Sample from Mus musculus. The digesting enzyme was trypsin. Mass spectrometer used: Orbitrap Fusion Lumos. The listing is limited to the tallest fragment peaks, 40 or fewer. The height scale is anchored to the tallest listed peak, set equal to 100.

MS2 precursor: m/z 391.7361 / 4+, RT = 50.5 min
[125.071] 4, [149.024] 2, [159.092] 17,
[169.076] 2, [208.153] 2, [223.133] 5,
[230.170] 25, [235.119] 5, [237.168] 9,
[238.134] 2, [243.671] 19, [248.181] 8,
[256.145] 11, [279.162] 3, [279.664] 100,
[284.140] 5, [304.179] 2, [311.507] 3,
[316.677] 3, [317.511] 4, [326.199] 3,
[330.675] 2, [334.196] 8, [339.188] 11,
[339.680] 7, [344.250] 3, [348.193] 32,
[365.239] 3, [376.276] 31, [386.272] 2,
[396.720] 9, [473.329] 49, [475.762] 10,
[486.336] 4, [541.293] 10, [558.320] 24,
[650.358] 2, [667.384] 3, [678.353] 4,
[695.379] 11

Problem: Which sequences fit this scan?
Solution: (tmt)-RGDHPWIPK(tmt)
Probability correct: 0.99

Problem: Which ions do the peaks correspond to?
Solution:
  279.664 b3++
  473.329 y2+
  348.193 b4++
  376.276 y1+
  230.170 cleaved tag
  558.320 b3+
  159.092 immonium W
  256.145 internal PW-CO
  695.379 b4+
  339.188 b4-H2O++
  541.293 b3-NH3+
  396.720 b5++
  237.168 y2++
  339.680 b4-NH3++
  284.140 internal PW
  235.119 internal HP
  678.353 b4-NH3+
  667.384 a4+
  386.272 b1+

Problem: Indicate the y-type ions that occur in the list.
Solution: y1 and y2.

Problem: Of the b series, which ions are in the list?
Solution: b1, b3, b4 and b5.

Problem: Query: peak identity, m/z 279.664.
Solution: The identity of the m/z 279.664 peak is b3++: the first 3 residues (RGD), charge 2+.